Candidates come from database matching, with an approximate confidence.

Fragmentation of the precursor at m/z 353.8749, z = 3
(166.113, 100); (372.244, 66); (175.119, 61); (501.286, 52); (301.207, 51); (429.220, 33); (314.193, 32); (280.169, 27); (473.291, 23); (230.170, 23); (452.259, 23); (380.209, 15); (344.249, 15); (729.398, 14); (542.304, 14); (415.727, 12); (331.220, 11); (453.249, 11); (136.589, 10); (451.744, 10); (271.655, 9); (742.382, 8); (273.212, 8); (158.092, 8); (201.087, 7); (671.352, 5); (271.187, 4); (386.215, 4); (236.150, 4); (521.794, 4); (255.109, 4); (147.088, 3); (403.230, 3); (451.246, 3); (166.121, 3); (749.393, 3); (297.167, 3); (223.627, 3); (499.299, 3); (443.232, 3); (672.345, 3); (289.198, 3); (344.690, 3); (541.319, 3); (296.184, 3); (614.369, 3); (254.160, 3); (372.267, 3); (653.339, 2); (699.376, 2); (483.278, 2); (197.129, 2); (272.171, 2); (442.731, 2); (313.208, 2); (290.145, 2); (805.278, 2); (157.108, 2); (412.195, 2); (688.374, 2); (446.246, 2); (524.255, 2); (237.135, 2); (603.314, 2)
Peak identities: 157.108: y1-18, 158.092: y1-17, 166.113: y2^2, 175.119: y1, 201.087: internal AE, 223.627: y3^2, 230.170: cleaved tag, 271.655: y4-17^2, 273.212: a1, 280.169: y4^2, 301.207: b1, 313.208: y2-18, 314.193: y2-17, 331.220: y2, 344.249: a2, 344.690: y5^2, 372.244: b2, 380.209: y6^2, 429.220: y3-17, 446.246: y3, 473.291: a3, 483.278: b3-18, 501.286: b3, 541.319: y4-18, 542.304: y4-17, 614.369: b4, 671.352: y5-17, 688.374: y5, 729.398: b5, 742.382: y6-17
Candidate: (tmt)-AAELDRR, firm
Formula: C41[13C]4H79N14[15N]O14
Calculated mass: 1058.6035 Da
Precursor mass error: -0.6 ppm
Intensity explained: 80%
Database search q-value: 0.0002
Protein match: Secretory carrier-associated membrane protein 1 (SCAMP1, O15126)
Residues: 98-104
Organism: Homo sapiens
Measured neutral mass: 1058.603 Da
Residues whose order the peaks leave open: none

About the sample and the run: The sample analysed here came from Homo sapiens. Experimental condition: material: lung tissue; clinical group: never-smoker lung adenocarcinoma without EGFR or ALK alteration; extract: tryptic peptides, high-pH reversed-phase fraction, global proteome; fraction: 21. Proteins were proteolysed with trypsin. The peptide ions were fragmented by HCD; the mass spectrometer was Q Exactive.